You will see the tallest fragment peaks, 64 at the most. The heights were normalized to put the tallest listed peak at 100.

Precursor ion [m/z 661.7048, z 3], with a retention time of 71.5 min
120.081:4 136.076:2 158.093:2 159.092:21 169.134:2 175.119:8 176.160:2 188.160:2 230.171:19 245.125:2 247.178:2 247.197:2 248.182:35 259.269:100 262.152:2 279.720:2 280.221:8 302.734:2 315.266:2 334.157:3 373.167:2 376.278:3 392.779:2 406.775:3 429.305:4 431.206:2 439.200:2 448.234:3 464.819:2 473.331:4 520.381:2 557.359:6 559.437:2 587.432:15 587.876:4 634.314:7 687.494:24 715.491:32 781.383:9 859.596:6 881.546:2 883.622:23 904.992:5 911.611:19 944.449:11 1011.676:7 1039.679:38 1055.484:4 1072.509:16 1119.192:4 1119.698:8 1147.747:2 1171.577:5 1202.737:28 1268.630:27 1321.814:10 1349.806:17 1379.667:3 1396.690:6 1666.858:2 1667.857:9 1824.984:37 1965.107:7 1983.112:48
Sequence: [TMT6plex]-K[TMT6plex]QPVQYFWWSR (prob. 0.99)
PTMs: a TMT 6/10/11-plex tag on the N-terminus and a TMT 6/10/11-plex tag on K1
Calculated mass: 1982.0932 Da
Explained intensity: 61%
Cleavages seen: 10 of 10
Protein match: Putative adenine deaminase YerA (yerA, O34909)
Residues: 136-146
Observed mass: 1982.093 Da
Stretches of unproven order: none
Peak identities:
120.081 4 Imm-F
136.076 2 Imm-Y
158.093 2 y1-NH3+
159.092 21 Imm-W
169.134 2 unassigned
175.119 8 y1+
176.160 2 unassigned
188.160 2 unassigned
230.171 19 cleaved tag
245.125 2 y2-NH3+
247.178 2 unassigned
247.197 2 unassigned
248.182 35 unassigned
259.269 100 unassigned
262.152 2 y2+
279.720 2 unassigned
280.221 8 unassigned
302.734 2 unassigned
315.266 2 unassigned
334.157 3 int(FW)
373.167 2 int(WW)
376.278 3 unassigned
392.779 2 unassigned
406.775 3 b3++
429.305 4 unassigned
431.206 2 y3-NH3+
439.200 2 int(QYF)
448.234 3 y3+
464.819 2 unassigned
473.331 4 unassigned
520.381 2 unassigned
557.359 6 unassigned
559.437 2 a1+
587.432 15 b1+
587.876 4 unassigned
634.314 7 y4+
687.494 24 a2+
715.491 32 b2+
781.383 9 y5+
859.596 6 unassigned
881.546 2 unassigned
883.622 23 a4+
904.992 5 unassigned
911.611 19 b4+
944.449 11 y6+
1011.676 7 a5+
1039.679 38 b5+
1055.484 4 y7-NH3+
1072.509 16 y7+
1119.192 4 unassigned
1119.698 8 unassigned
1147.747 2 unassigned
1171.577 5 y8+
1202.737 28 b6+
1268.630 27 y9+
1321.814 10 a7+
1349.806 17 b7+
1379.667 3 y10-NH3+
1396.690 6 y10+
1666.858 2 unassigned
1667.857 9 unassigned
1824.984 37 unassigned
1965.107 7 unassigned
1983.112 48 parent+

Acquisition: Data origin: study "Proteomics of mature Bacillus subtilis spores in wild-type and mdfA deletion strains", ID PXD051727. Sample organism: Bacillus subtilis PY79. Experimental condition: strain: PY79; material: mature spores; extract: high pH reversed-phase peptide fraction; fraction: 8. The proteins underwent trypsin digestion. Recorded on Orbitrap Fusion.